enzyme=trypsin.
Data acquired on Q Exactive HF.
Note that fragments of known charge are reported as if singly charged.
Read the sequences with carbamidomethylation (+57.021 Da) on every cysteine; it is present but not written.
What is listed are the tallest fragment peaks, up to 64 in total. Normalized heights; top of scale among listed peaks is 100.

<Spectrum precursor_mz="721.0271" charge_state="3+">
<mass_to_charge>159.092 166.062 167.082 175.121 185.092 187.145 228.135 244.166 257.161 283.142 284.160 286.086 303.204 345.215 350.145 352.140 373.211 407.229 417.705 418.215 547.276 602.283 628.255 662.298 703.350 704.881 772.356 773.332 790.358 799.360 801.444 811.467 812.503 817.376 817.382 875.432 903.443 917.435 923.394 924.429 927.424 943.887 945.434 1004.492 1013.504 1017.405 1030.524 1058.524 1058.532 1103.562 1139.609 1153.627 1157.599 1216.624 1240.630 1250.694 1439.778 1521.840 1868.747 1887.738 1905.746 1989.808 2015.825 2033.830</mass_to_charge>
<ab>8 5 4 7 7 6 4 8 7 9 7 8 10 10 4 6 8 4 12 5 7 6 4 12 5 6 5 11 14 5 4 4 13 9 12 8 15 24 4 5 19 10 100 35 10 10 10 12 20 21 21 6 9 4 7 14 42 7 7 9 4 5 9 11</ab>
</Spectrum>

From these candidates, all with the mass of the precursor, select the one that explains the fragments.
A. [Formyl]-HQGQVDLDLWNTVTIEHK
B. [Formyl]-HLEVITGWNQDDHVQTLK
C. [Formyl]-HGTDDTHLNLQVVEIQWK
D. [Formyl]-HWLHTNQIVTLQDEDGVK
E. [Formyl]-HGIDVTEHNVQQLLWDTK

[Formyl]-HWLHTNQIVTLQDEDGVK, option D. Matching b and y ions: 1 for A, 1 for B, 1 for C, 15 for D and 1 for E.

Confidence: 85%
Fragment ions: 159.092 (immonium W), 166.062 (b1+), 303.204 (y3+), 352.140 (b2+), 547.276 (y5+), 602.283 (b4+), 662.298 (y6+), 772.356 (y7-H2O+), 773.332 (y7-NH3+), 790.358 (y7+), 799.360 (b6-H2O+), 817.376 (b6+), 903.443 (y8+), 917.435 (a7+), 927.424 (b7-H2O+), 945.434 (b7+), 1004.492 (y9+), 1030.524 (a8+), 1058.524 (b8+), 1103.562 (y10+), 1157.599 (b9+), 1216.624 (y11+), 1240.630 (b10-H2O+)